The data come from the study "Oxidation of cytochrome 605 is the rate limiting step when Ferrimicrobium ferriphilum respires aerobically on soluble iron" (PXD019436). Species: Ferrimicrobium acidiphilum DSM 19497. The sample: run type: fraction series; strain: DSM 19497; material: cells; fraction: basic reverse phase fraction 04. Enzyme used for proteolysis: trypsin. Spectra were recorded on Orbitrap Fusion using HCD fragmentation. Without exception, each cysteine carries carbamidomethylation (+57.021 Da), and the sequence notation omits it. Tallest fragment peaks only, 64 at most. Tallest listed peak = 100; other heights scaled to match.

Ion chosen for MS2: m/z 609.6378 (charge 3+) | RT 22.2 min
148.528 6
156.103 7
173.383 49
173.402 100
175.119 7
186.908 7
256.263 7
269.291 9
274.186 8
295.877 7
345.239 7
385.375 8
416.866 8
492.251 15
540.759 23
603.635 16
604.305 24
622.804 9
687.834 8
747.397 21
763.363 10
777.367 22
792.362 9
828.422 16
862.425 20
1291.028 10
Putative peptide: RALEEAASHN[Deamidated]SSIGEVR (0.90)
PTMs: deamidation on N10; Chemical formula: C74H123N25O29; Backbone bonds with an ion: 5 of 16; From protein: alanine--glyoxylate transaminase (davT2, A0A0D8FY66); Organism: Ferrimicrobium acidiphilum; Residues the ladder does not order: R1-S8, S11-E15
Interpreted peaks:
| m/z | ion |
|---|---|
| 175.119 | y1 |
| 274.186 | y2 |
| 540.759 | b10++ |
| 603.635 | p-H2O+++ |
| 747.397 | y7 |
| 777.367 | b15++ |
| 828.422 | b8 |
| 862.425 | y8 |